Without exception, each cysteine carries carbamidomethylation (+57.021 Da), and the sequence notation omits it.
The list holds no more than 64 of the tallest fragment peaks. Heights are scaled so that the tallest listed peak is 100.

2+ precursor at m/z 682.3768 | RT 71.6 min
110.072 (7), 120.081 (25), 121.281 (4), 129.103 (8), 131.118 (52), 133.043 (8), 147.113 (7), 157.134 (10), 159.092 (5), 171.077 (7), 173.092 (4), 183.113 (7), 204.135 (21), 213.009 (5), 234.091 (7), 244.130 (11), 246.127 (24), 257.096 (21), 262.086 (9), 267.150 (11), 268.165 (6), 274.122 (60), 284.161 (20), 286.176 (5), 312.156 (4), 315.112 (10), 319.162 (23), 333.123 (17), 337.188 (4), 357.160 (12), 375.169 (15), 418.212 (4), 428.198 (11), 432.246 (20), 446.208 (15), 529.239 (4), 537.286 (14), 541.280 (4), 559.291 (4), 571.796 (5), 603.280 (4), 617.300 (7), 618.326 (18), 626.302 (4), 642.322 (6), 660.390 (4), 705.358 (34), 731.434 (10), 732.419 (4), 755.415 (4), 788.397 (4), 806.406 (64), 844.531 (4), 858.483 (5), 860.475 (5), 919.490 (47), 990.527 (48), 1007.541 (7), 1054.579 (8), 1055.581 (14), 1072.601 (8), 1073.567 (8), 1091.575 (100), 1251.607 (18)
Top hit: SGVLFQIEEITK
Confidence: very likely
Formula: C62H102N14O20
Theoretical neutral mass: 1362.7395 Da
Error: -0.3 ppm
Intensity explained: 12%
Cleavages seen: 5 of 11
Protein match: Mammalian ependymin-related protein 1 (epdr1, Q6DH25)
Location: 84-95
Protein's organism: Danio rerio
Observed mass: 1362.739 Da
Residues whose order the peaks leave open: S1-V3, I7-T11
Fragment assignments: 120.081: imm(F); 129.103: y1-H2O; 147.113: y1; 244.130: b3; 732.419: y6; 860.475: y7; 990.527: y8-NH3; 1007.541: y8

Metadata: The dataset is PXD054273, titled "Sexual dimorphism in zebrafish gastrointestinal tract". The biological material was derived from Danio rerio. Conditions of this sample: material: gastrointestinal tract. The digesting enzyme was trypsin. Spectra were acquired by HCD fragmentation; the instrument was Q Exactive HF.